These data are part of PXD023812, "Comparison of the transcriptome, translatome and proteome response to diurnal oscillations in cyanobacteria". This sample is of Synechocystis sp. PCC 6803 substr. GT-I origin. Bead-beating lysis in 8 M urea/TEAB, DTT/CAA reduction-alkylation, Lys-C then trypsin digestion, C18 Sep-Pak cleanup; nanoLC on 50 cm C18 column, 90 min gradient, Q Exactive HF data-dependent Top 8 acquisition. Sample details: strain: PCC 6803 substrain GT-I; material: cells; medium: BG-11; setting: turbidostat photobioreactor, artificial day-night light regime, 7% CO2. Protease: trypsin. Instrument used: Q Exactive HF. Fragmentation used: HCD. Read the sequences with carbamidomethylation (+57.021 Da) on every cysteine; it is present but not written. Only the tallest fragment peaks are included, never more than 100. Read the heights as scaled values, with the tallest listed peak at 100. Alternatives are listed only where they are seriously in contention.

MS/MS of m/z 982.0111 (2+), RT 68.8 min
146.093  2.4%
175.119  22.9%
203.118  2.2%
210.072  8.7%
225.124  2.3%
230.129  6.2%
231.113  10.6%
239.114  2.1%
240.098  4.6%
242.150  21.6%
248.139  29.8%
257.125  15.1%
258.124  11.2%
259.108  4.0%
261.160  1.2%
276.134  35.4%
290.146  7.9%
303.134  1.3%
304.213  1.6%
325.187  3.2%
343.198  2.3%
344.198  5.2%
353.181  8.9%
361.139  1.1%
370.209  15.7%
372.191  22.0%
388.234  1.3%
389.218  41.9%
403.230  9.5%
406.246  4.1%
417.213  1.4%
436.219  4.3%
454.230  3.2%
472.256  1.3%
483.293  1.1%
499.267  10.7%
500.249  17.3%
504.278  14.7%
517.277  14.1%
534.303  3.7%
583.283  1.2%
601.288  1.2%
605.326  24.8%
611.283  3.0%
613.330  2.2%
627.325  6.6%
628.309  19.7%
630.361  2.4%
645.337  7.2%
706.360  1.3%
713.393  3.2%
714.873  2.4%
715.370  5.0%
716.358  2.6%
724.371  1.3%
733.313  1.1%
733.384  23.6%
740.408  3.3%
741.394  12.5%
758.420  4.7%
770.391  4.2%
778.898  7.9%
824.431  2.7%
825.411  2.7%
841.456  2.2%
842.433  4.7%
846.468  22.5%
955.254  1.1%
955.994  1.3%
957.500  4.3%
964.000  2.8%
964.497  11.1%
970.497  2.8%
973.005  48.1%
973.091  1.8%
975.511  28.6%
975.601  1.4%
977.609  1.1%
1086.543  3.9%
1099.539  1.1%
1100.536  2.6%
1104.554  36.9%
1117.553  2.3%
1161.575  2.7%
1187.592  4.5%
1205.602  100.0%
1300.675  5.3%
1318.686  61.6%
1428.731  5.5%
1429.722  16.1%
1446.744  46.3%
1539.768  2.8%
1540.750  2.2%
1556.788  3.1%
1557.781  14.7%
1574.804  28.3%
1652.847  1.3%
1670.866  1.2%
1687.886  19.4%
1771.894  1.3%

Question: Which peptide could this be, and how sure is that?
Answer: QFLQQLTEELQTTLDR
Conf.: 0.99

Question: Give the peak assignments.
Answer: 175.12 -> y1 | 242.15 -> internal LQ | 248.14 -> a2 | 257.13 -> internal QQ | 258.12 -> b2-H2O | 259.11 -> b2-NH3 | 261.16 -> internal FL | 276.13 -> b2 | 290.15 -> y2 | 325.19 -> internal QLT-H2O | 343.20 -> internal QLT | 370.21 -> internal LQQ | 372.19 -> b3-NH3 | 389.22 -> b3 | 403.23 -> y3 | 483.29 -> internal LQQL | 499.27 -> b4-H2O | 500.25 -> b4-NH3 | 504.28 -> y4 | 517.28 -> b4 | 605.33 -> y5 | 627.33 -> b5-H2O | 628.31 -> b5-NH3 | 645.34 -> b5 | 714.87 -> y12-H2O(2+) | 715.37 -> y6-H2O | 716.36 -> y6-NH3 | 733.38 -> y6 | 740.41 -> b6-H2O | 741.39 -> b6-NH3 | 758.42 -> b6 | 778.90 -> y13-H2O(2+) | 841.46 -> b7-H2O | 846.47 -> y7 | 957.50 -> y8-H2O | 970.50 -> b8-H2O | 973.01 -> precursor-H2O(2+) | 975.51 -> y8 | 1086.54 -> y9-H2O | 1099.54 -> b9-H2O | 1100.54 -> b9-NH3 | 1104.55 -> y9 | 1117.55 -> b9 | 1187.59 -> y10-H2O | 1205.60 -> y10 | 1300.68 -> y11-H2O | 1318.69 -> y11 | 1428.73 -> y12-H2O | 1429.72 -> y12-NH3 | 1446.74 -> y12 | 1556.79 -> y13-H2O | 1557.78 -> y13-NH3 | 1574.80 -> y13 | 1670.87 -> y14-NH3 | 1687.89 -> y14

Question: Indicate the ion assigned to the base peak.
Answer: The peak at m/z 1205.602 is assigned to y10, which represents the last 10 residues (TEELQTTLDR), charge 1+.

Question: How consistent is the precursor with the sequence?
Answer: The calculated value is m/z 982.0102, and the resulting error is +0.9 ppm.

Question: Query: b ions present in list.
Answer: b2, b3, b4, b5, b6 and b9.

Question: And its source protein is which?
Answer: Putative methyl-accepting chemotaxis protein sll0041 (sll0041, Q55445), residues 465 to 480.